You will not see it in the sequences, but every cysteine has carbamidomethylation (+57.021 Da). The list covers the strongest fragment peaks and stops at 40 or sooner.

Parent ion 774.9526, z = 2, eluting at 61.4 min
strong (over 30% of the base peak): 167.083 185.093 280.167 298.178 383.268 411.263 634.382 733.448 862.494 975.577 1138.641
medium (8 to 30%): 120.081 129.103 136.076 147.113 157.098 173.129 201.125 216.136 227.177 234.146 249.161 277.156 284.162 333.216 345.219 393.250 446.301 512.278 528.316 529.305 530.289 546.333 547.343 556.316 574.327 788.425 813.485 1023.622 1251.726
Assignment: PSLLYLEVSTLVSK
Certainty: 0.99
PTMs: none | Precursor error: +6.2 ppm | Matched intensity: 88% | Bond coverage: 12 of 13 | Protein match: Exocyst complex component 3 (EXOC3, O60645) | Residues: 671-684 | Observed mass: 1547.891 Da | Order not fixed by the main ion series: P1-S2
Matched peaks: 280.167 = b3-H2O+, 298.178 = b3+, 1138.641 = y10+, 167.083 = b2-H2O+, 185.093 = b2+, 975.577 = y9+, 862.494 = y8+, 383.268 = a4+, 634.382 = y6+, 411.263 = b4+, 733.448 = y7+, 234.146 = y2+, 1251.726 = y11+, 157.098 = a2+, 546.333 = a5+, 129.103 = y1-H2O+, 574.327 = b5+, 333.216 = y3+, 136.076 = immonium Y, 277.156 = internal-LY, 556.316 = b5-H2O+, 446.301 = y4+, 547.343 = y5+, 173.129 = internal-SL-CO, 227.177 = internal-LL, 201.125 = internal-SL, 249.161 = internal-LY-CO, 147.113 = y1+, 216.136 = y2-H2O+, 393.250 = b4-H2O+

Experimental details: Biological source: Homo sapiens. Precursor fragmentation: HCD.